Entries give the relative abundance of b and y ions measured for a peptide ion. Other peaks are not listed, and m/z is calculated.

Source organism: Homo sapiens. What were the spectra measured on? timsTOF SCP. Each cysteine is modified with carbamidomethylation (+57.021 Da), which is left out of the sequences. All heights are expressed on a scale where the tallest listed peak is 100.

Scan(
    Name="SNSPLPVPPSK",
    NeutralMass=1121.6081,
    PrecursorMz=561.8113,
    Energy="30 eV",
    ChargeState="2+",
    ions={202.0822: (12, "b2"), 289.1143: (12, "b3"), 331.1976: (34, "y3"), 386.1670: (8, "b4"), 428.2504: (100, "y4"), 499.2511: (12, "b5"), 527.3188: (19, "y5"), 596.3038: (12, "b6"), 624.3715: (68, "y6"), 695.3723: (9, "b7"), 737.4556: (11, "y7"), 834.5084: (10, "y8"), 921.5404: (16, "y9"), 976.5098: (2, "b10")}
)

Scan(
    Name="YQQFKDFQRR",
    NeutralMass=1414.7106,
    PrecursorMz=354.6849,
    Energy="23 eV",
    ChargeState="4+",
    ions={230.1430: (33, "y3^2+"), 303.6772: (100, "y4^2+"), 361.1906: (71, "y5^2+"), 420.1878: (34, "b3"), 425.2381: (82, "y6^2+"), 459.2787: (24, "y3"), 498.7723: (54, "y7^2+"), 562.8016: (48, "y8^2+"), 567.2562: (25, "b4"), 606.3470: (20, "y4"), 621.3067: (30, "b9^2+"), 721.3740: (32, "y5"), 849.4689: (4, "y6")}
)

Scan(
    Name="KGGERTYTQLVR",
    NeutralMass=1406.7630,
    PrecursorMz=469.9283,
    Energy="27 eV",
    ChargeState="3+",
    ions={274.1874: (25, "y2"), 387.2714: (30, "y3"), 390.2242: (14, "y6^2+"), 396.7036: (20, "b7^2+"), 511.2567: (8, "b9^2+"), 515.3300: (20, "y4"), 518.7985: (13, "y8^2+"), 567.7988: (10, "b10^2+"), 583.3198: (14, "y9^2+"), 611.8306: (31, "y10^2+"), 616.3777: (25, "y5"), 629.3365: (5, "b6"), 640.3413: (100, "y11^2+"), 779.4410: (7, "y6"), 792.3999: (10, "b7"), 880.4887: (12, "y7"), 893.4476: (7, "b8"), 1134.5902: (6, "b10")}
)

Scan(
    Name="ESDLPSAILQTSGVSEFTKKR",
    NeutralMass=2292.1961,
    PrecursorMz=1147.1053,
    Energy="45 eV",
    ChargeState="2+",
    ions={332.1088: (70, "b3"), 431.3089: (95, "y3"), 445.1929: (77, "b4"), 679.4250: (100, "y5"), 700.3148: (95, "b7"), 994.5680: (65, "y8")}
)

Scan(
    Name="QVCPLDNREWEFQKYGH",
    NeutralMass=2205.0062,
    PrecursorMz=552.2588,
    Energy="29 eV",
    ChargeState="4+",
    ions={376.1616: (78, "y3"), 388.1649: (88, "b3"), 390.1954: (100, "y6^2+"), 492.2400: (47, "b8^2+"), 504.2565: (43, "y4"), 632.3151: (50, "y5"), 827.3716: (21, "b7"), 861.4052: (56, "y13^2+"), 908.4261: (28, "y7"), 909.9315: (45, "y14^2+")}
)

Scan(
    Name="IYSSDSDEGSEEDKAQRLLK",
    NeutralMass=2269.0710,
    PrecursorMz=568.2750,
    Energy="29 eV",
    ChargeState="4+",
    ions={364.1867: (27, "b3"), 428.7900: (52, "y7^2+"), 529.3820: (52, "y4"), 566.2457: (16, "b5"), 615.3461: (34, "y10^2+"), 657.4406: (20, "y5"), 658.8621: (86, "y11^2+"), 687.3728: (100, "y12^2+"), 728.4777: (43, "y6"), 751.8941: (21, "y13^2+"), 768.3046: (7, "b7"), 809.4076: (54, "y14^2+"), 852.9236: (25, "y15^2+"), 910.4371: (16, "y16^2+"), 971.5997: (19, "y8"), 997.4691: (64, "y18^2+")}
)

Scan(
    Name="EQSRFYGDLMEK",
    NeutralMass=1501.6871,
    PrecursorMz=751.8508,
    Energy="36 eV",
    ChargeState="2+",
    ions={276.1554: (100, "y2"), 407.1959: (23, "y3"), 501.2416: (31, "b4"), 520.2800: (52, "y4"), 648.3100: (60, "b5"), 692.3284: (33, "y6"), 811.3734: (51, "b6"), 983.4218: (45, "b8"), 1002.4601: (74, "y8"), 1096.5059: (9, "b9"), 1227.5463: (44, "b10"), 1356.5889: (26, "b11")}
)

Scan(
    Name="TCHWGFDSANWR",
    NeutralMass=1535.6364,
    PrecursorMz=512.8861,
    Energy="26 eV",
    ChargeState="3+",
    ions={321.6263: (36, "b5^2+"), 361.1983: (100, "y2"), 399.1445: (18, "b3"), 452.6740: (43, "b7^2+"), 475.2412: (26, "y3"), 546.2783: (55, "y4"), 585.2238: (14, "b4"), 633.3104: (66, "y5"), 642.2453: (33, "b5"), 748.3373: (39, "y6"), 789.3137: (8, "b6")}
)

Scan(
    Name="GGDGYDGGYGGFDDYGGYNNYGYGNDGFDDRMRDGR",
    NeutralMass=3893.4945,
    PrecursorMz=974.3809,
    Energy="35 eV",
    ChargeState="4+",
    ions={230.0771: (63, "b3"), 232.1404: (89, "y2"), 287.0986: (84, "b4"), 450.1619: (12, "b5"), 453.2221: (53, "y7^2+"), 565.1889: (64, "b6"), 612.7806: (100, "y10^2+"), 622.2103: (67, "b7"), 679.2318: (100, "b8"), 755.8262: (47, "y13^2+"), 790.4101: (24, "y6"), 842.2952: (61, "b9"), 865.8686: (39, "y15^2+"), 947.4003: (76, "y16^2+"), 1218.4335: (60, "b13")}
)

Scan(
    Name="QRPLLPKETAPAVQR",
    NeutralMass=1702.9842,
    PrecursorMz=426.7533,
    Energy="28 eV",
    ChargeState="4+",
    ions={285.1670: (42, "b2"), 285.6715: (45, "y5^2+"), 303.1775: (79, "y2"), 304.6976: (81, "b5^2+"), 382.2197: (50, "b3"), 402.2459: (79, "y3"), 473.2831: (79, "y4"), 495.3038: (100, "b4"), 500.2827: (11, "y9^2+"), 532.3166: (47, "b9^2+"), 567.8351: (49, "b10^2+"), 570.3358: (78, "y5"), 608.3879: (83, "b5"), 641.3729: (19, "y6"), 705.4406: (58, "b6"), 742.4206: (22, "y7"), 833.5356: (18, "b7"), 871.4632: (56, "y8")}
)

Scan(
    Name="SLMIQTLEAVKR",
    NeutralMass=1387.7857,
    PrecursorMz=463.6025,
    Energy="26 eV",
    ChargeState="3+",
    ions={301.6847: (57, "y5^2+"), 332.1638: (38, "b3"), 472.7798: (50, "y8^2+"), 473.3195: (33, "y4"), 529.3218: (100, "y9^2+"), 594.8421: (97, "y10^2+"), 602.3621: (22, "y5"), 816.4938: (23, "y7"), 944.5524: (42, "y8")}
)